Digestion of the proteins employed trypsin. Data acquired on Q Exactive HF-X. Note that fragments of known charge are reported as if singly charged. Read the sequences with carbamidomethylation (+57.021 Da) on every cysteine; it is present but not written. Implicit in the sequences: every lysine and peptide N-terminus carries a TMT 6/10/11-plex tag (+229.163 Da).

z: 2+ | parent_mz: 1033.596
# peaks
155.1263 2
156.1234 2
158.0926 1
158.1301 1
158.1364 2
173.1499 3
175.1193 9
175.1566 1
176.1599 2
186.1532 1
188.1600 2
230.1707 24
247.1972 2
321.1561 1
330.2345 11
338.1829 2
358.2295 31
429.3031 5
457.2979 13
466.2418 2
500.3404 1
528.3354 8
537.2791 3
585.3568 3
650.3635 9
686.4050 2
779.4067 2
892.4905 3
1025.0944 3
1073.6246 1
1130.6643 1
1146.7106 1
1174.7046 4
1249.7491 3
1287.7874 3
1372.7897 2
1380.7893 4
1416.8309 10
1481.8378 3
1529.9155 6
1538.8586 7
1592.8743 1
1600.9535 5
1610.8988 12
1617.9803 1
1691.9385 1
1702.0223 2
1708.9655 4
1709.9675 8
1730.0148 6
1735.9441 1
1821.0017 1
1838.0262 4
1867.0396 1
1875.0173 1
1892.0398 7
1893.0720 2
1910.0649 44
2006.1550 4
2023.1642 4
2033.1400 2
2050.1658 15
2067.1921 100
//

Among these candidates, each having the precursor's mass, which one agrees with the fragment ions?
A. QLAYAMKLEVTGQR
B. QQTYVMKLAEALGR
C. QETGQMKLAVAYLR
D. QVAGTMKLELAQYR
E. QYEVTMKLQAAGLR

Final answer: D, QVAGTMKLELAQYR. Looking at matched b and y ions, we get 4 for A, 4 for B, 4 for C, 22 for D and 5 for E.

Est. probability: 0.99
Ions assigned: y1 (175.1193); y2 (338.1829); y3 (466.2418); y4 (537.2791); y5 (650.3635); y6 (779.4067); y7 (892.4905); y8 (1249.7491); y9 (1380.7893); y10 (1481.8378); y11 (1538.8586); y13 (1708.9655); b1 (358.2295); b2 (457.2979); b3 (528.3354); b4 (585.3568); b5 (686.4050); b7 (1174.7046); b8 (1287.7874); b9 (1416.8309); b10 (1529.9155); b11 (1600.9535); y1-NH3 (158.0926); y2-NH3 (321.1561); y12-NH3 (1592.8743); y13-NH3 (1691.9385); a1 (330.2345); a2 (429.3031); a3 (500.3404); a7 (1146.7106); whole tag (230.1707)